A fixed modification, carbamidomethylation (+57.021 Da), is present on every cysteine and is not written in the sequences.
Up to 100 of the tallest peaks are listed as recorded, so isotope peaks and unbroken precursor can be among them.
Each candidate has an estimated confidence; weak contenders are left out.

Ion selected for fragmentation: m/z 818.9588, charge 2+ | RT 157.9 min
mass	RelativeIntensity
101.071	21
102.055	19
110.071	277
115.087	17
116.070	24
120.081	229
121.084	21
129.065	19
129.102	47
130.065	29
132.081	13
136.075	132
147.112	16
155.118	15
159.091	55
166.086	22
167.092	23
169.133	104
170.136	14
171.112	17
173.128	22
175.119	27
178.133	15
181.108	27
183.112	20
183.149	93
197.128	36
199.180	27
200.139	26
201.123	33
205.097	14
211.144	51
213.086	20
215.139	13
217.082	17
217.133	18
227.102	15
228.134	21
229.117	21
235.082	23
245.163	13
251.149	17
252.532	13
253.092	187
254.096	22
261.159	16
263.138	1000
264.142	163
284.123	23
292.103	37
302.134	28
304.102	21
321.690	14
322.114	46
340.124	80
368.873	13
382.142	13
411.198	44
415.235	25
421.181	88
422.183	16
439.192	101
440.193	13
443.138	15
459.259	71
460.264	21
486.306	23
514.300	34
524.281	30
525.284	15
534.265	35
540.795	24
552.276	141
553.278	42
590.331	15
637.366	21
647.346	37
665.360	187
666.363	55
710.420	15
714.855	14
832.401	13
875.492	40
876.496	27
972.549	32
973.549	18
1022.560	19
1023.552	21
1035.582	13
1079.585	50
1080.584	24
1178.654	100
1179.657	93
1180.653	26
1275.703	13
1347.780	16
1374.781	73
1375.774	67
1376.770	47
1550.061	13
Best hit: HDSVILPIFGVPVPF (confidence 0.99)
Elemental formula: C81H121N17O19
Calculated monoisotopic mass: 1635.9025 Da
Error: +0.4 ppm
Backbone bonds with an ion: 12 of 14
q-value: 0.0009
Protein: FACT complex subunit (Bma-spt-16, A0A4E9FUN8)
Position in protein: 540-554
Organism: Brugia malayi
Termini: one end was not made by the enzyme
Order not fixed by the main ion series: H1-D2, P7-I8
Fragment matches: y1 = 166.086, y2 = 263.138, y4 = 459.259, y9 = 972.549, b2 = 253.092, b3 = 340.124, b4 = 439.192, b5 = 552.276, b6 = 665.360, b8 = 875.492, b9 = 1022.560, b10 = 1079.585, b11 = 1178.654, b12 = 1275.703, b13 = 1374.781, b2-H2O = 235.082, b3-H2O = 322.114, b4-H2O = 421.181, b5-H2O = 534.265, b6-H2O = 647.346, a4 = 411.198, a5 = 524.281, a6 = 637.366, int VP-CO = 169.133, int LP-CO = 183.149, int VP = 197.128, int FG = 205.097, int LP = 211.144, int IF = 261.159, int DSV-H2O = 284.123, int DSV = 302.134, int PIFG = 415.235, int PIFGV = 514.300, Imm-H = 110.071, Imm-F = 120.081, Imm-F M+1 = 121.084, int VP-CO M+1 = 170.136, b2 M+1 = 254.096, y2 M+1 = 264.142, b4-H2O M+1 = 422.183, b4 M+1 = 440.193, y4 M+1 = 460.264, a5 M+1 = 525.284, b5 M+1 = 553.278, b6 M+1 = 666.363, b8 M+1 = 876.496, y9 M+1 = 973.549, b10 M+1 = 1080.584, b11 M+1 = 1179.657, b11 M+2 = 1180.653, b13 M+1 = 1375.774, b13 M+2 = 1376.770

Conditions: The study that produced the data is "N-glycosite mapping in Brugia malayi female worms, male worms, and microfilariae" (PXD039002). Origin (species): Brugia malayi. Proteolysis was carried out with trypsin. Fragment spectra were generated by HCD and measured on Q Exactive.